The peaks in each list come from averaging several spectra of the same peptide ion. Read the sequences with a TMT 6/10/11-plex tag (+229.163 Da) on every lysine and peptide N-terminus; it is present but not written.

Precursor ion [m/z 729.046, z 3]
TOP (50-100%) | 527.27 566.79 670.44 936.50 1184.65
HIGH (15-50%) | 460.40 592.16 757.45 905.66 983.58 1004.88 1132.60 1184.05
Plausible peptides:
1) QFNFTSVMPFSFM[+15.9949]K: highly likely
PTMs: oxidation on M13; Formula: C97[13C]8H155N19[15N]2O25S2; Order taken from the database: Q1-V7, P9-F10, F12-M13
Fragment matches: b7++ at 527.27 | y7++ at 566.79 | y3 at 670.44 | y4 at 757.45 | b13++ at 905.66 | b6-H2O at 936.50 | y6-H2O at 983.58 | y7 at 1132.60 | b8 at 1184.65

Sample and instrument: In terms of species, the sample is from Zea mays. Which fragmentation method? CID. MS2 resolution: low (0.5 m/z tolerance).